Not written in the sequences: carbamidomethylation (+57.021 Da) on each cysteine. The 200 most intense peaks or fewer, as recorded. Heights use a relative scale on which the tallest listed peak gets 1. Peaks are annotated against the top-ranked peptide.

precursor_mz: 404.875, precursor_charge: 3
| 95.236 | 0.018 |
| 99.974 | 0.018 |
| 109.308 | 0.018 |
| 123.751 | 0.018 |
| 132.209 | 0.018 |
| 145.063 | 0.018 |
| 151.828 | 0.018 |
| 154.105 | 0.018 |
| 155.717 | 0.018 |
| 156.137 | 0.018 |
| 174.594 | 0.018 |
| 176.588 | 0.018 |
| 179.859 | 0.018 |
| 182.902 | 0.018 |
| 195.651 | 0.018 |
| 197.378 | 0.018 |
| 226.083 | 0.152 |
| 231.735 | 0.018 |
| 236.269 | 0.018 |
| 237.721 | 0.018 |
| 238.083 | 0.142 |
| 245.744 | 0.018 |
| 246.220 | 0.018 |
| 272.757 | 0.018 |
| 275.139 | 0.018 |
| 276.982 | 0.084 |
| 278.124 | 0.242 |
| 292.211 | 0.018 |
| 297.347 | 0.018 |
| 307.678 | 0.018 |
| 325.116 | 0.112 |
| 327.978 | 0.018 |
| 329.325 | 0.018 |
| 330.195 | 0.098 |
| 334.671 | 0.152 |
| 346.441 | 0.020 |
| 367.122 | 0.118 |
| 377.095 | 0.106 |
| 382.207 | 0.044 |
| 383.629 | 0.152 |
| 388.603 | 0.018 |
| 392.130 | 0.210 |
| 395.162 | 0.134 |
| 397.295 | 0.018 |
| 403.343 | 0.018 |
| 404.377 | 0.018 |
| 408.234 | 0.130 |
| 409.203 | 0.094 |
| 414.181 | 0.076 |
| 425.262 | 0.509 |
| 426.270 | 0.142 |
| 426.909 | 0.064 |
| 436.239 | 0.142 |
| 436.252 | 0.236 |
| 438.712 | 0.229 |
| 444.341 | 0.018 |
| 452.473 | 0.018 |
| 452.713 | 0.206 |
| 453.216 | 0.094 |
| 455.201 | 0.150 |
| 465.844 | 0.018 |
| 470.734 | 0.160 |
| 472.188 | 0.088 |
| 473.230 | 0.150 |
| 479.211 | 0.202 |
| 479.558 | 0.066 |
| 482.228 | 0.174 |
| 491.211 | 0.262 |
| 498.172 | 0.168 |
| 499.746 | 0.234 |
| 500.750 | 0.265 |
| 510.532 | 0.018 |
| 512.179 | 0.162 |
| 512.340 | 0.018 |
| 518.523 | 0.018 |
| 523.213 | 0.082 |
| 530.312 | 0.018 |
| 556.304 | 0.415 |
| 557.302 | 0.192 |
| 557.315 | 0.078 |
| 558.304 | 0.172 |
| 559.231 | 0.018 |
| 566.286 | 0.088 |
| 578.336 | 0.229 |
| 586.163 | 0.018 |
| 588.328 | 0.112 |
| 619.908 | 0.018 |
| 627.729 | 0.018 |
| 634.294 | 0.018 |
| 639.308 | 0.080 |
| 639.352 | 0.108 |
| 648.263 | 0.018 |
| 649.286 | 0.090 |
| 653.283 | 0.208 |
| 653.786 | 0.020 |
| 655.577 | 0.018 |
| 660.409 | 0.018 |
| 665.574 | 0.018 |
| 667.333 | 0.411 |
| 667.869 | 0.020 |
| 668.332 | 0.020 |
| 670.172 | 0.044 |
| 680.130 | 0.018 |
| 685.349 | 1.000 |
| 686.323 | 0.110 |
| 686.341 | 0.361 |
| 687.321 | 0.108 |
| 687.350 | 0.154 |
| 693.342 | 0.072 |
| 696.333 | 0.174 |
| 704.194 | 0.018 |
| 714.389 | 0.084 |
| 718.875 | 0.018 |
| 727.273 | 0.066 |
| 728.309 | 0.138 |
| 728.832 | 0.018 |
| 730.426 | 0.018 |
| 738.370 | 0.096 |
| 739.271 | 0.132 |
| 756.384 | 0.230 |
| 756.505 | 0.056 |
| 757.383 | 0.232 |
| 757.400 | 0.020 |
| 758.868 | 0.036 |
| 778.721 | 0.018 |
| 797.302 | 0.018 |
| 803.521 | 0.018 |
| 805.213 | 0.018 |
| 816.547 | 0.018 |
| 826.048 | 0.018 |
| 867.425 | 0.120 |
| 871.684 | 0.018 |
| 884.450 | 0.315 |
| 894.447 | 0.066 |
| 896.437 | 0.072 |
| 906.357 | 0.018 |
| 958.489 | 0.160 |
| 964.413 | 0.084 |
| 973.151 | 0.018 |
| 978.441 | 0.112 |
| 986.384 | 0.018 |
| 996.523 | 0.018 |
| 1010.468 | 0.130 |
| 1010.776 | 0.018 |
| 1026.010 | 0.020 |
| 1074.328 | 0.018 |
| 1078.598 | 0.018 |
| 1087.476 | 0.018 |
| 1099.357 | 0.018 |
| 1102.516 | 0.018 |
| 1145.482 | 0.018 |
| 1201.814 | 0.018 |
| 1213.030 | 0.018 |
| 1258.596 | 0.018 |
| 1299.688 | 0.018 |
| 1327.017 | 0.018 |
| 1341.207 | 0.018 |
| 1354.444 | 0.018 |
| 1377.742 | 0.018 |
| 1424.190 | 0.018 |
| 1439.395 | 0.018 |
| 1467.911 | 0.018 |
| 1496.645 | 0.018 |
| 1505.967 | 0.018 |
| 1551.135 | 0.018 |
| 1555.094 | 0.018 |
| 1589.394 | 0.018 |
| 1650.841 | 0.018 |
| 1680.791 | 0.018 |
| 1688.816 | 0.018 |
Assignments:
  425.26 y3
  556.30 y4
  685.35 y5
  756.38 y6
  884.45 y7
  499.75 y8²⁺
  408.23 y3-NH3
  667.33 y5-H2O
  738.37 y6-H2O
  867.43 y7-NH3
  639.31 b6-H2O
  668.33 y5-H2O 13C
First choice: TLNQAEMLHR - 0.95
Elemental formula: C50H85N17O16S
Matched intensity: 26%
Observed mass: 1211.603 Da
Residues whose order the peaks leave open: T1-L2, L8-R10

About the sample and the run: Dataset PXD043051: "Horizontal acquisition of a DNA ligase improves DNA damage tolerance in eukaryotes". In terms of species, the sample is from Adineta vaga. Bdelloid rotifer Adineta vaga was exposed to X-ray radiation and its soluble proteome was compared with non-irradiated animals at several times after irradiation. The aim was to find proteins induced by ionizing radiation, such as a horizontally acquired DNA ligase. Conditions of this sample: material: whole animal soluble protein extract. Digestion: trypsin. For these measurements the instrument was timsTOF Pro.